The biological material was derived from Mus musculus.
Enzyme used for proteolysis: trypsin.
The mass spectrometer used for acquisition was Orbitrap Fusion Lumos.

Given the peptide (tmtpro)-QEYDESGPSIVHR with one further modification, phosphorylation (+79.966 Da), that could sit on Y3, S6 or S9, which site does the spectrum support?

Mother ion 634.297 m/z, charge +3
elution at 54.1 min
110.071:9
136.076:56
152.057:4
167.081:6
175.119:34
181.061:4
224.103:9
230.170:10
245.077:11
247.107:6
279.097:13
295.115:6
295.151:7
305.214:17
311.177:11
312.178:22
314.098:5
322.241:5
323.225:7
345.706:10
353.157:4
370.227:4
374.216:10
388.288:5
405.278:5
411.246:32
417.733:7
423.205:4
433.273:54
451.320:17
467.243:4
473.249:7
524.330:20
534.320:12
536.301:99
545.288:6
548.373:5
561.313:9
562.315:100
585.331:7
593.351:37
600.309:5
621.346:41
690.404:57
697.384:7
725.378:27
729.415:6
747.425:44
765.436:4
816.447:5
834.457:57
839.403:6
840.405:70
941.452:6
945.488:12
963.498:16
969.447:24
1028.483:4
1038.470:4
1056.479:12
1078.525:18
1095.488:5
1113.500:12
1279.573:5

S9 bears the modification, and the peptide is (tmtpro)-QEYDESGPS(ph)IVHR. It is S9, and not S6, that fits y_7 2+ at 423.205, b_6 at 1056.479 and b_7 at 1113.500. Evidence: b_3 at 725.378, b_4 at 840.405 and b_5 at 969.447. Fits S9. Does not fit Y3.

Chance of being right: 0.99
Marked peaks:
562.315,b_2
840.405,b_4
690.404,y_6-H3PO4
834.457,y_8-H3PO4
136.076,immonium Y
433.273,b_1
747.425,y_7-H3PO4
593.351,y_5-H3PO4
175.119,y_1
411.246,y_3
725.378,b_3
969.447,b_5
312.178,y_2
524.330,y_4
1078.525,y_10-H3PO4
305.214,whole tag
963.498,y_9-H3PO4
279.097,int(YD)
534.320,a_2
1056.479,b_6
1113.500,b_7
245.077,int(DE)
374.216,y_7-H3PO4 2+
345.706,y_6-H3PO4 2+
110.071,immonium H
697.384,a_3
295.151,y_2-NH3
417.733,y_8-H3PO4 2+
545.288,b_2-NH3
941.452,a_5
405.278,a_1
1095.488,b_7-H2O
1279.573,b_9-H3PO4
1038.470,b_6-H2O
423.205,y_7 2+
1028.483,a_6